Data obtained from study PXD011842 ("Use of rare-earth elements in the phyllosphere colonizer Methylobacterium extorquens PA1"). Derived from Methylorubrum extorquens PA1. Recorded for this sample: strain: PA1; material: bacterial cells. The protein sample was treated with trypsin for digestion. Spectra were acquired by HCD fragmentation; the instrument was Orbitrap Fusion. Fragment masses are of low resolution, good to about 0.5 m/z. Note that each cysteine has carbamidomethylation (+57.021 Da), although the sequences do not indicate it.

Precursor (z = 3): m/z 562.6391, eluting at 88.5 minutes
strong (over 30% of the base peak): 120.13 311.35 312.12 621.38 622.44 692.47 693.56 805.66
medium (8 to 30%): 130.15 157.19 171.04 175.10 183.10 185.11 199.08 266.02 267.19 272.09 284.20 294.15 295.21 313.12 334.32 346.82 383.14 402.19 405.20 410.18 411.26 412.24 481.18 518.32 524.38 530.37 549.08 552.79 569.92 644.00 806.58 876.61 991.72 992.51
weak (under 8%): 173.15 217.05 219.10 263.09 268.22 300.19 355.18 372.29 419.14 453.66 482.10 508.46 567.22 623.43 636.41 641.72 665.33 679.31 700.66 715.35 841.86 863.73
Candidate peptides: {"ESLAFFDAIAPIVHR": "99%"}
Matched intensity: 59% | Backbone bonds with an ion: 11 of 14 | Source protein: Methylenetetrahydrofolate--tRNA-(uracil-5-)-methyltransferase TrmFO (trmFO, A9VXT4) | Species: Methylorubrum extorquens | Measured neutral mass: 1684.895 Da | Stretches of unproven order: E1-S2, L3-F5
Fragment ions:
ion	m/z
y5	621.38
y6	692.47
y2	312.12
y5 13C	622.44
y5++	311.35
imm F	120.13
y6 13C	693.56
y7	805.66
b4-H2O	383.14
y3	411.26
y10++	569.92
y1	175.10
y2-H2O	294.15
y4	524.38
y6++	346.82
b2-H2O	199.08
y7 13C	806.58
y9	991.72
y8	876.61
b2	217.05